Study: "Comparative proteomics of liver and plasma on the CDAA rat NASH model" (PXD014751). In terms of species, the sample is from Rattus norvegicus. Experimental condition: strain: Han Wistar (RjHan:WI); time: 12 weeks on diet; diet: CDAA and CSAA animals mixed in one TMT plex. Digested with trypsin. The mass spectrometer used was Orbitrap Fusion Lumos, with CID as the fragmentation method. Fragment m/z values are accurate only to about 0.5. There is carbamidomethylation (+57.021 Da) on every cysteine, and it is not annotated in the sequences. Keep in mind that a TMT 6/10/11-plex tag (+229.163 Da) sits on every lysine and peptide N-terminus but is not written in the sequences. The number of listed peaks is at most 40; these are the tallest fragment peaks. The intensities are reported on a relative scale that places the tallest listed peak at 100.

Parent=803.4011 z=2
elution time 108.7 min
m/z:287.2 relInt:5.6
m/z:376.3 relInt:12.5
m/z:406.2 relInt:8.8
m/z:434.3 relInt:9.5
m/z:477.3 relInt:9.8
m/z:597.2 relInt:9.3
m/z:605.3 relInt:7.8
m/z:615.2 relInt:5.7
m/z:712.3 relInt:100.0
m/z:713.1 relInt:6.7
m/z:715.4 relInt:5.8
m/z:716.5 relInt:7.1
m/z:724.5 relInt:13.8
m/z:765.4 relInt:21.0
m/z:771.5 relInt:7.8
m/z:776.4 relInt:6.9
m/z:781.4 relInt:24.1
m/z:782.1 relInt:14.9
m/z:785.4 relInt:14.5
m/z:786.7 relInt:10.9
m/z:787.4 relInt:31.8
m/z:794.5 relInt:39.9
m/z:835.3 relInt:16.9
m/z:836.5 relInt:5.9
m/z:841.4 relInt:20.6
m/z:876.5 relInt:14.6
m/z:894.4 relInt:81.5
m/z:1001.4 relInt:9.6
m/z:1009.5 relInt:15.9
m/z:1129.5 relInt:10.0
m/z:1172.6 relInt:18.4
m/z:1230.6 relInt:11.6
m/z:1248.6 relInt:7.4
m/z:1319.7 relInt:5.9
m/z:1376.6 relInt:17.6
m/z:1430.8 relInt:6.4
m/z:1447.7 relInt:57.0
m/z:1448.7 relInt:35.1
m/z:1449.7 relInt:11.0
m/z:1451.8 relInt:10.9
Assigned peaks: 376.3 y1 +K; 477.3 y2 +T; 605.3 y3 +Q; 765.4 y4 +C; 894.4 y5 +E; 1009.5 y6 +D; 1172.6 y7 +Y; 1319.7 y8 +F; 287.2 b1 +G; 434.3 b2 +F; 597.2 b3 +Y; 712.3 b4 +D; 841.4 b5 +E; 1001.4 b6 +C; 1129.5 b7 +Q; 1230.6 b8 +T; 876.5 y5-H2O; 406.2 a2; 794.5 prec-H2O 2+; 713.1 b4 isotope
Peptide matches:
* GFYDECQTK (99%)
Modified residues: only the fixed ones
Formula: C65[13C]8H110N14[15N]2O22S
Calculated monoisotopic mass: 1604.7910 Da
Precursor mass error: -2.1 ppm
Explained intensity: 57%
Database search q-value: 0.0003
Source protein: Serine/threonine-protein phosphatase 6 catalytic subunit (Ppp6c, Q64620)
Organism: Rattus norvegicus
Cleavage: one end was not made by the enzyme